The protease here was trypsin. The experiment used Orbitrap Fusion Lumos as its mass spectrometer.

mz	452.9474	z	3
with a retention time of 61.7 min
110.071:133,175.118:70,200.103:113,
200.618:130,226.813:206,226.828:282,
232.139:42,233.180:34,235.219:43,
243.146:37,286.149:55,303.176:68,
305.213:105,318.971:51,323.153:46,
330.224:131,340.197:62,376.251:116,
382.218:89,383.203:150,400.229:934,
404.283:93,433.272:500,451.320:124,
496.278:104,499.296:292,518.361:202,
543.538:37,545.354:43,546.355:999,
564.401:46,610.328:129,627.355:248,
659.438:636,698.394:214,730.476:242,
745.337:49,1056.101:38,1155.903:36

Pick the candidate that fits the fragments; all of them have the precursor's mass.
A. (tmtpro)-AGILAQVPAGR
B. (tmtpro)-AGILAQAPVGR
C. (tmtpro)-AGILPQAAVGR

Best fit: A
b and y ion matches: 13 for A, 10 for B and 7 for C.

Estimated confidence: 99%
Ion assignments:
  175.118 y1
  200.103 internal-AQ
  200.618 y4^2+
  232.139 y2
  286.149 y3-17
  303.176 y3
  305.213 tag ion
  376.251 b1
  382.218 y4-18
  383.203 y4-17
  400.229 y4
  433.272 b2
  499.296 y5
  518.361 a3
  546.355 b3
  610.328 y6-17
  627.355 y6
  659.438 b4
  698.394 y7
  730.476 b5